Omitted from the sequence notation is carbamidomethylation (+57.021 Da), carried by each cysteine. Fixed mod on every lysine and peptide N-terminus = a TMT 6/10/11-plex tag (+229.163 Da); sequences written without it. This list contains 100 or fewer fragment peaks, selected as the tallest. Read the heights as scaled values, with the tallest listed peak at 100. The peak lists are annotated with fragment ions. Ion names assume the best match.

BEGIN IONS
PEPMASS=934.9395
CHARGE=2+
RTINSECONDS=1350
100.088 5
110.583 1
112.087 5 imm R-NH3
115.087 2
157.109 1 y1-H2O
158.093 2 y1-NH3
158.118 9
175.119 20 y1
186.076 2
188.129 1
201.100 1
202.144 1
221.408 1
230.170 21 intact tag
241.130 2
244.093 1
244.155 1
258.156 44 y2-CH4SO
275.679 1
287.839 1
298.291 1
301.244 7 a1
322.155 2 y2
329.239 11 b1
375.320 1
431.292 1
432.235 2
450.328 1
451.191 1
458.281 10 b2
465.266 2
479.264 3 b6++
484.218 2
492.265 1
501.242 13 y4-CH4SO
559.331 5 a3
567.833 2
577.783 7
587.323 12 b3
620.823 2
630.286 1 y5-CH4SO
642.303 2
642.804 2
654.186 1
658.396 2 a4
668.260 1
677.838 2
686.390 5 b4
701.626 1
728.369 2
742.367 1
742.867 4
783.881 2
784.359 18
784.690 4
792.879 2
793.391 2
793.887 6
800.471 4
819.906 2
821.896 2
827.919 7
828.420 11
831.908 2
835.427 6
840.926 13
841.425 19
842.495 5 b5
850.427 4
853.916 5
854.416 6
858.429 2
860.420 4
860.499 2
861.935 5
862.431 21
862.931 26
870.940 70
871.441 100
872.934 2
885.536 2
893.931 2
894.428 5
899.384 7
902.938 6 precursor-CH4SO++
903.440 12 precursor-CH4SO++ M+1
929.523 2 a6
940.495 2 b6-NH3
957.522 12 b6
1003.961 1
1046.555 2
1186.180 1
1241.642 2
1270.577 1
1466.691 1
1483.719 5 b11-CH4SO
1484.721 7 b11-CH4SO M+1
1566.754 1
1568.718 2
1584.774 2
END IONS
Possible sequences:
* VEEVRDAM[Oxidation]ENEM[Oxidation]R [very likely]
Calculated monoisotopic mass: 1867.8607 Da
Matched intensity: 32%
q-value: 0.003
From protein: MICOS complex subunit Mic60 (Immt, Q8CAQ8)
Protein positions: 467-479
Organism: Mus musculus
Precursor neutral mass: 1867.864 Da
Order not fixed by the main ion series: A7-E11

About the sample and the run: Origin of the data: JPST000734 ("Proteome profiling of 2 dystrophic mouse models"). organism=Mus musculus. Recorded for this sample: strain: C57BL/6 background; material: tibialis anterior muscle; health: mixed: healthy and Duchenne muscular dystrophy models; time: 80 weeks of age; multiplexed genotypes: wild type, mdx, mdx52 (3 mice each); fraction: IEF fraction 29. Protease: trypsin. Acquired on Q Exactive with HCD.